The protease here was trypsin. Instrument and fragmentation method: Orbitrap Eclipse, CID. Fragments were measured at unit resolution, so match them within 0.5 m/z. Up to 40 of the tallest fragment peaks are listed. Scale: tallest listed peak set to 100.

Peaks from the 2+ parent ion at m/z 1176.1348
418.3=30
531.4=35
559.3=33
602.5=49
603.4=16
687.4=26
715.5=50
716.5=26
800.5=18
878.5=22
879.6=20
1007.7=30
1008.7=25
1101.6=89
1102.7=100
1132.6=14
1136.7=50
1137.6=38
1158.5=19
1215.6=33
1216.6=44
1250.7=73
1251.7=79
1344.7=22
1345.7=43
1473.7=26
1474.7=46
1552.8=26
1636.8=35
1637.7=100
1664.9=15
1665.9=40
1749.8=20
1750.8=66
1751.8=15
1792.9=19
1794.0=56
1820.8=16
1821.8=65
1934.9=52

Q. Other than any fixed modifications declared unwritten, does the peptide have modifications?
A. Yes, it is modified: a TMTpro tag on the N-terminus.

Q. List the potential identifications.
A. {"[+304.2071]-LLALYEENPGFIQPESAR": 0.99}

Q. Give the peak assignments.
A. b1 at 418.3 | b2 at 531.4 | y5 at 559.3 | b3 at 602.5 | b3 isotope at 603.4 | y6 at 687.4 | b4 at 715.5 | b4 isotope at 716.5 | y7 at 800.5 | b5 at 878.5 | b6 at 1007.7 | y10 at 1101.6 | b7 at 1136.7 | b7 isotope at 1137.6 | y11 at 1215.6 | b8 at 1250.7 | y12 at 1344.7 | y13 at 1473.7 | y14 at 1636.8 | b12 at 1664.9 | y15 at 1749.8 | b13 at 1792.9 | y16 at 1820.8

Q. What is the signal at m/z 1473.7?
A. m/z: 1473.7 | Ion: y13 | Description: the last 13 residues (EENPGFIQPESAR), charge 1+